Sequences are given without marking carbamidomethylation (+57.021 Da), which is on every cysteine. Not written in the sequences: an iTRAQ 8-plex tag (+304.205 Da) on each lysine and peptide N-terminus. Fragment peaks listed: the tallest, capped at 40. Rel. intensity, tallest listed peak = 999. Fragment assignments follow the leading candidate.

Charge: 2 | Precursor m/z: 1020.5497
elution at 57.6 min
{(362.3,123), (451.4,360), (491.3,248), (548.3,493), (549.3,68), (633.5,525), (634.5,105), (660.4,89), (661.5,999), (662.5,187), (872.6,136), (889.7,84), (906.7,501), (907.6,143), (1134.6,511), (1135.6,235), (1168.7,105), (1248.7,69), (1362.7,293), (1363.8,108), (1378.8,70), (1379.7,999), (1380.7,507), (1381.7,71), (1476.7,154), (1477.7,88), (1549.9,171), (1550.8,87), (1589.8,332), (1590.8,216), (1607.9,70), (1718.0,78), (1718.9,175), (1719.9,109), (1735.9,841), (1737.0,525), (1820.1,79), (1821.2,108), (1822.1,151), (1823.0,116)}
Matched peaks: {"y_1 +K": 451.4, "y_5": 906.7, "y_7 +FD": 1168.7, "y_9 +PN": 1379.7, "y_11 +GL": 1549.9, "b_1 +G": 362.3, "b_2 +E": 491.3, "b_3 +G": 548.3, "b_4 +L": 661.5, "b_6 +PN": 872.6, "b_8 +FD": 1134.6, "b_9 +N": 1248.7, "b_10 +N": 1362.7, "b_11 +N": 1476.7, "b_12 +I": 1589.8, "y_3-18": 660.4, "y_5-17": 889.7, "a_4": 633.5, "b_3 M+1": 549.3, "b_4 M+1": 662.5, "y_5 M+1": 907.6, "b_8 M+1": 1135.6, "b_10 M+1": 1363.8, "y_9 M+1": 1380.7, "b_11 M+1": 1477.7, "y_11 M+1": 1550.8, "b_12 M+1": 1590.8}
Shortlist:
* GEGLPNFDNNNIK, 99%
Modified residues: only the fixed ones | Calculated mass: 2039.0897 Da | Mass error: -2.4 ppm | Explained intensity: 76% | Bond coverage: 10 of 12 | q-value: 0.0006 | From protein: DnaJ homolog subfamily B member 11 (Dnajb11, Q6TUG0) | Position in protein: 303-315 | Measured neutral mass: 2039.085 Da

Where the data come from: Organism(s): Rattus rattus. Enzymatic digestion was performed using trypsin. Note that the data were acquired on LTQ Orbitrap Velos with CID fragmentation. Fragments were measured at unit resolution, so match them within 0.5 m/z.